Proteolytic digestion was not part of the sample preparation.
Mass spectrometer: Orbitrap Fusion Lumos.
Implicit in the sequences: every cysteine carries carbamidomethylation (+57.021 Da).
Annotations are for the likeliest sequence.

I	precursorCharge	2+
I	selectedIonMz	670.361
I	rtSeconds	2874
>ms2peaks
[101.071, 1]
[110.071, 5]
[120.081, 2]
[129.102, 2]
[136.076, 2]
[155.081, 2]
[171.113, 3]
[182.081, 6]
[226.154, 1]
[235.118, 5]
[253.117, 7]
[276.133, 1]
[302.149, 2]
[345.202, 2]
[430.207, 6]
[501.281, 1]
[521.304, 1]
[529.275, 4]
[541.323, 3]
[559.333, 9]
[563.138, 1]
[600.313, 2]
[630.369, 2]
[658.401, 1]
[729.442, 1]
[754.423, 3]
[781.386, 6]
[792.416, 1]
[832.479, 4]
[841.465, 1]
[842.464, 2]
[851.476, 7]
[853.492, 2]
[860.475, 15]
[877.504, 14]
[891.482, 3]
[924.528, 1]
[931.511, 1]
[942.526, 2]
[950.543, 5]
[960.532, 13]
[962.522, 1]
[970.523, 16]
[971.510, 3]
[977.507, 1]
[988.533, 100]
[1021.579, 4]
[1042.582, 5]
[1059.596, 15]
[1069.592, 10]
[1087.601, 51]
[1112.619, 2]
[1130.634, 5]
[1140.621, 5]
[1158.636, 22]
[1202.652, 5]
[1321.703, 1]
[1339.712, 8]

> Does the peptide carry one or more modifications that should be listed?
Modifications to report: none.

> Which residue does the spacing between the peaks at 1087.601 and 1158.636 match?
The spacing comes out at 71.035. That corresponds to alanine (A), residue mass 71.037.

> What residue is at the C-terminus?
Tyrosine [Y].

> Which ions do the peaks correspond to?
* 101.071 = immonium Q
* 110.071 = immonium H
* 120.081 = immonium F
* 136.076 = immonium Y
* 155.081 = PG internal
* 171.113 = VA internal
* 182.081 = y1
* 226.154 = PK internal
* 235.118 = b2
* 253.117 = y2
* 276.133 = FQ internal
* 302.149 = PGF internal
* 345.202 = b3-H2O
* 430.207 = PGFQ internal
* 529.275 = PGFQV internal
* 541.323 = b5-H2O
* 559.333 = b5
* 600.313 = PGFQVA internal
* 781.386 = y7
* 832.479 = a8
* 842.464 = b8-H2O
* 860.475 = b8
* 960.532 = a9
* 970.523 = b9-H2O
* 971.510 = b9-NH3
* 977.507 = y9
* 988.533 = b9
* 1069.592 = b10-H2O
* 1087.601 = b10
* 1140.621 = b11-H2O
* 1158.636 = b11
* 1202.652 = y11
* 1339.712 = prec

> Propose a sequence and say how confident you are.
* HPKPVPGFQVAY (prob. 99%)